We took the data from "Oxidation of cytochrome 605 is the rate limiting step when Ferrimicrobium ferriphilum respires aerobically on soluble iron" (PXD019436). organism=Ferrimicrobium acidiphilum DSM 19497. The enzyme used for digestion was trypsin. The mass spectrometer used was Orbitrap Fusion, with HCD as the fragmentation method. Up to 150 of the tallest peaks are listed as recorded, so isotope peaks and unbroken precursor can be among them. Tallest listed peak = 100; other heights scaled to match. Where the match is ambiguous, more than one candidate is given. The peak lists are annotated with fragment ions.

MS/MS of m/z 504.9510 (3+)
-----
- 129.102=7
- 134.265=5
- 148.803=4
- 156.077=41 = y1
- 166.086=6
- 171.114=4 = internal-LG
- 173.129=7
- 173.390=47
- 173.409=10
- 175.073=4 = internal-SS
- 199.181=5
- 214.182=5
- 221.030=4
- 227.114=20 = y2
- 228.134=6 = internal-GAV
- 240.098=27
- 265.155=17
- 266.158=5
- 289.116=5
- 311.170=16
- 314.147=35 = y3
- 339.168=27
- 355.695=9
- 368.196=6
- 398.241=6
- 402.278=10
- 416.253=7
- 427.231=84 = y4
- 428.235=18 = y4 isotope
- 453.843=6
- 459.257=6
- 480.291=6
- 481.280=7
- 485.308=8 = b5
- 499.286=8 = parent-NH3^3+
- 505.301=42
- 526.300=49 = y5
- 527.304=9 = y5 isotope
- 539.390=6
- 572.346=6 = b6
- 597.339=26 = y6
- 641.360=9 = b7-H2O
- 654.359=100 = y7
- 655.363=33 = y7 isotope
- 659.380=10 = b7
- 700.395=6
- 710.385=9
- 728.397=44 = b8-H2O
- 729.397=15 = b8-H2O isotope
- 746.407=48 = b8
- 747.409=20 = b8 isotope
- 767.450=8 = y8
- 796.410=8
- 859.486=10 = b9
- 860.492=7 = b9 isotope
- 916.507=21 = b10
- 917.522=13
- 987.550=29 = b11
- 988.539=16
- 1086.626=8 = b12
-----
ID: SKGVLSSSLGAVLSAH (prob. 99%)
Modifications: none | Molecular formula: C65H113N19O22 | Theoretical neutral mass: 1511.8308 Da | Precursor mass error: +0.3 ppm | Explained intensity: 65% | Bonds covered: 11 of 15 | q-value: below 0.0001 | Order not fixed by the main ion series: S1-L5